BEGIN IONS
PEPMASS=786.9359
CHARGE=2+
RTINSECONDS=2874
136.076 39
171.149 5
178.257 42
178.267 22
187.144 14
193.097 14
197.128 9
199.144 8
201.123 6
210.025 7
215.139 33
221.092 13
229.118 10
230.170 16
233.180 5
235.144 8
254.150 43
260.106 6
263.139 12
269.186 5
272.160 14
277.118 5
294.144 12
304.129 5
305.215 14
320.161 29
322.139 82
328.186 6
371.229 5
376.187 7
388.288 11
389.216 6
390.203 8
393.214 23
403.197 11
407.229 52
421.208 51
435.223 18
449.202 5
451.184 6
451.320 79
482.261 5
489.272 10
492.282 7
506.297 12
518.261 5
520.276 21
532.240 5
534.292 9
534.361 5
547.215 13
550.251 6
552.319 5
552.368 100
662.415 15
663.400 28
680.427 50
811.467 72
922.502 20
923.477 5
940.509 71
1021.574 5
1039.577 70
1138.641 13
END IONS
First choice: ITGYVVEMQTK[TMTpro] [almost certain, 99%]
Modifications: a TMTpro tag on K11
Formula: C64[13C]7H118N14[15N]2O21S
Monoisotopic mass: 1571.8554 Da
Precursor error: +1.2 ppm
Share of listed intensity explained: 79%
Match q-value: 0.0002
Organism: Mus musculus
Order taken from the database: I1-T2
Identified fragments: 136.076 Imm-Y; 171.149 int(VV-CO); 187.144 a2+; 193.097 int(GY-CO); 197.128 b2-H2O+; 199.144 int(VV); 201.123 int(VE-CO); 215.139 b2+; 221.092 int(GY); 229.118 int(VE); 235.144 int(YV-CO); 254.150 b3-H2O+; 260.106 int(MQ); 263.139 int(YV); 272.160 b3+; 304.129 int(TGY-H2O); 305.215 cleaved tag; 320.161 int(GYV); 322.139 int(TGY); 328.186 int(VVE); 407.229 a4+; 421.208 int(TGYV); 435.223 b4+; 451.320 y1+; 506.297 a5+; 534.292 b5+; 534.361 y2-H2O+; 552.368 y2+; 662.415 y3-H2O+; 663.400 y3-NH3+; 680.427 y3+; 811.467 y4+; 922.502 y5-H2O+; 923.477 y5-NH3+; 940.509 y5+; 1021.574 y6-H2O+; 1039.577 y6+; 1138.641 y7+

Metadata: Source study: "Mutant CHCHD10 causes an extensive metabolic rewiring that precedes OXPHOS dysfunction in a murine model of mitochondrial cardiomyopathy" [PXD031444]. The sample comes from Mus musculus. Conditions of this sample: material: heart. Digested with trypsin. The measurements used Orbitrap Fusion Lumos as the mass spectrometer and HCD for fragmentation.